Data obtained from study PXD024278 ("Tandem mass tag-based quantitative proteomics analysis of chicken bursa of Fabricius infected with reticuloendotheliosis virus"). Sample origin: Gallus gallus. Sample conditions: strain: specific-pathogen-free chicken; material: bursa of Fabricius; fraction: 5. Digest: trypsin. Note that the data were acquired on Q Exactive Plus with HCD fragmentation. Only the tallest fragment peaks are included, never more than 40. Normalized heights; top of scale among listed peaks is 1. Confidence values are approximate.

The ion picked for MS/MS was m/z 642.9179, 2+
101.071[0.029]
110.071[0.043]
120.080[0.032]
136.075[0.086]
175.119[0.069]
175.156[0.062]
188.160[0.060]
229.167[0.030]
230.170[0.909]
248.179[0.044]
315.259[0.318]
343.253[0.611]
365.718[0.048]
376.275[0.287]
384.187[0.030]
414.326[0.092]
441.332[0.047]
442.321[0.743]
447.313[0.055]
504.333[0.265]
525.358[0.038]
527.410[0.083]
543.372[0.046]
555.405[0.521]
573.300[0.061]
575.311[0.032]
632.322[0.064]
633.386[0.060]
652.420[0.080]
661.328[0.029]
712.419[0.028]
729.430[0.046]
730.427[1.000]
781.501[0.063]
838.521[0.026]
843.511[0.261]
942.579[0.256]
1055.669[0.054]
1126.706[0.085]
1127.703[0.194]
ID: [TMT6plex]-IVLPEGAK[TMT6plex] (near certain)
Modified residues: a TMT 6/10/11-plex tag on the N-terminus and a TMT 6/10/11-plex tag on K8; Chemical formula: C54[13C]8H107N11[15N]2O15; Calculated mass: 1283.8219 Da; Bonds covered: 6 of 7; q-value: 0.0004; Precursor neutral mass: 1283.821 Da
Peaks accounted for: {"y5": 730.427, "tag ion": 230.170, "b2": 442.321, "b1": 343.253, "b3": 555.405, "a1": 315.259, "y1": 376.275, "y3": 504.333, "y6": 843.511, "y7": 942.579, "a2": 414.326, "a3": 527.410, "b5": 781.501, "y2": 447.313, "y5++": 365.718, "y5-H2O": 712.419, "b6": 838.521}